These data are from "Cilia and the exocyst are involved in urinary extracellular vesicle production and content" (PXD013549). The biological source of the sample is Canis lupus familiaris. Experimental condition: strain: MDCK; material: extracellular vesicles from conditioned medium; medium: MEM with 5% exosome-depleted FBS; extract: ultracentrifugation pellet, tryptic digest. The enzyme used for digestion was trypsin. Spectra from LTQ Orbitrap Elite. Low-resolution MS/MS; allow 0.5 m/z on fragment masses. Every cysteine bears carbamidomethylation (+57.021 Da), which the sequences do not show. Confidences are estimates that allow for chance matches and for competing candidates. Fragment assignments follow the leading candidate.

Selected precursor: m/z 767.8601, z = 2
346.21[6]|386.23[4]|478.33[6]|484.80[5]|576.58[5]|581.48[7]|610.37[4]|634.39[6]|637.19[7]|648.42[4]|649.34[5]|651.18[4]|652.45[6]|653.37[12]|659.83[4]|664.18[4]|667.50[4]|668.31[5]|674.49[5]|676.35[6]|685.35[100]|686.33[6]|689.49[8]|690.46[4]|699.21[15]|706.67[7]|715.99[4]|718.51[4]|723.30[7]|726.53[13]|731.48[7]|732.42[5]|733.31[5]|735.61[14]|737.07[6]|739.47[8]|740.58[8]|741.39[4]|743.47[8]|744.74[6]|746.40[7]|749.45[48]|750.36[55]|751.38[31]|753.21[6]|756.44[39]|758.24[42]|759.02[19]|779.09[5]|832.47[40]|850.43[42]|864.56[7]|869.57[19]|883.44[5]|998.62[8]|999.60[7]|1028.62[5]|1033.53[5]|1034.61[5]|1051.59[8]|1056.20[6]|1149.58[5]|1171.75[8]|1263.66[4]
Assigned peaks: 386.23 y(3) +NPR | 685.35 y(6) +PSD | 756.44 y(7) +A | 869.57 y(8) +L | 998.62 y(9) +E | 850.43 b(8) | 1034.61 b(10) +PS | 1149.58 b(11) +D | 1263.66 b(12) +N | 668.31 y(6)-NH3 | 739.47 y(7)-NH3 | 648.42 b(6)-H2O | 649.34 b(6)-NH3 | 832.47 b(8)-H2O | 686.33 y(6) isotope
Proposed peptide: TGYSQELAPSDNPR, very high
Modifications: none
Chemical formula: C64H99N19O25
Calculated mass: 1533.7059 Da
Mass error: -0.2 ppm
Matched intensity: 38%
Backbone bonds with an ion: 7 of 13
Measured neutral mass: 1533.706 Da